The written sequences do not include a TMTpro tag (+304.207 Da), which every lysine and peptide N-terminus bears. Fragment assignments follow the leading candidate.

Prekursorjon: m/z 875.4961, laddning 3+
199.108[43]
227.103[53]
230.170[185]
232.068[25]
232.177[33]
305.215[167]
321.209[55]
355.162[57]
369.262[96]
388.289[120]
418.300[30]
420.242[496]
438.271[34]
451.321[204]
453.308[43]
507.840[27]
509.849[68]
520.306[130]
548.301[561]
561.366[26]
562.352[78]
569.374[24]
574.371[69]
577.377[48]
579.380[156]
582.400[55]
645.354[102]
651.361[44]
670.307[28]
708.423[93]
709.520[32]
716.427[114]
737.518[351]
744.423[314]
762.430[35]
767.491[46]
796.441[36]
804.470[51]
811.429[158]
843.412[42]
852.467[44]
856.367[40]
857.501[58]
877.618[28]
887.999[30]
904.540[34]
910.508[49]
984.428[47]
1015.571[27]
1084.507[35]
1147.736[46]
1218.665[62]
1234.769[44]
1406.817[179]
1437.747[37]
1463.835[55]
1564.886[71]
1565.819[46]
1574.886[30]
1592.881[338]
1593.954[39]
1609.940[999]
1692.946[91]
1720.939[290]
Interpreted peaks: 451.321 -> y1 +K; 579.380 -> y2 +Q; 708.423 -> y3 +E; 904.540 -> y5 +VP; 1218.665 -> y8 +GEQ; 737.518 -> b1 +K; 369.262 -> b1++; 453.308 -> b3++ +PA; 509.849 -> b4++ +L; 1147.736 -> b5 +E; 574.371 -> b5++; 1234.769 -> b6 +S; 1406.817 -> b8 +GD; 1463.835 -> b9 +G; 1592.881 -> b10 +E; 1720.939 -> b11 +Q; 910.508 -> b12++ +V; 561.366 -> y2-H2O; 562.352 -> y2-NH3; 1015.571 -> y6-NH3; 852.467 -> b11-NH3++; 709.520 -> a1; 877.618 -> a3; 1564.886 -> a10; 1692.946 -> a11; 355.162 -> PEQ internal; 305.215 -> tag ion
Call: KPALESGDGEQVPEQK
Match probability: 0.99
PTMs: only the fixed ones | Elemental formula: C96[13C]21H193N23[15N]6O37 | Mass error: +1.0 ppm | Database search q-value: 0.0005 | Source protein: Ubiquitin carboxyl-terminal hydrolase 5 (Usp5, P56399) | Location: 391-406 | Measured neutral mass: 2623.466 Da | Peptide ends: one end was not made by the enzyme | Residues the ladder does not order: P2-A3, G7-D8

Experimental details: The material is from Mus musculus. Recorded for this sample: strain: C57BL/6J; genotype: wild type; mixed in run: ages 6, 15, 24 and 30 months. Proteolysis was carried out with trypsin. The mass spectrometer was Orbitrap Fusion Lumos.